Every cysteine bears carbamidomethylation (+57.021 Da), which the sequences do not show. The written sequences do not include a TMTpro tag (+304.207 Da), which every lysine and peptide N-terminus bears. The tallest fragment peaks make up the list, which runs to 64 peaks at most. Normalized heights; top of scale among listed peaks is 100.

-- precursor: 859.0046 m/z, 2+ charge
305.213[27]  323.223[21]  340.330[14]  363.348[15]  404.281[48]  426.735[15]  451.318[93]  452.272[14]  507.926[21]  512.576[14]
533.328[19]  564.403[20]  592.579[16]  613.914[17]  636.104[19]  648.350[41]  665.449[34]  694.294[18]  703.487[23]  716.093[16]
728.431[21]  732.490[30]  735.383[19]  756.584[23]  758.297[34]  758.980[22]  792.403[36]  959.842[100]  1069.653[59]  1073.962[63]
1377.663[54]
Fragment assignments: 451.318 [y1 +K], 564.403 [y2 +I], 665.449 [y3 +T], 1069.653 [y7], 404.281 [b1 +V], 533.328 [b2 +E], 648.350 [b3 +D], 735.383 [b4 +S], 792.403 [b5 +G], 305.213 [tag ion]
Hits:
1. VEDSGIFTIK: firm, 99%
Mods: only the fixed ones
Elemental formula: C66[13C]14H131N13[15N]4O23
Calculated mass: 1715.9955 Da
Share of listed intensity explained: 41%
Bonds covered: 8 of 9
Precursor neutral mass: 1715.995 Da

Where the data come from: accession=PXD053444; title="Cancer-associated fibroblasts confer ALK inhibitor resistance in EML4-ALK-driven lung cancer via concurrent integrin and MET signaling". The sample under study is from Homo sapiens. Recorded for this sample: run type: fraction series; extract: whole proteome (no phospho-enrichment); tmt channels: vehicle (DMSO) or ALK inhibitor (AL1), monoculture or coculture with fibroblasts, 4 replicates each; fraction: 17. Cleavage enzyme: trypsin. These spectra were measured on Q Exactive.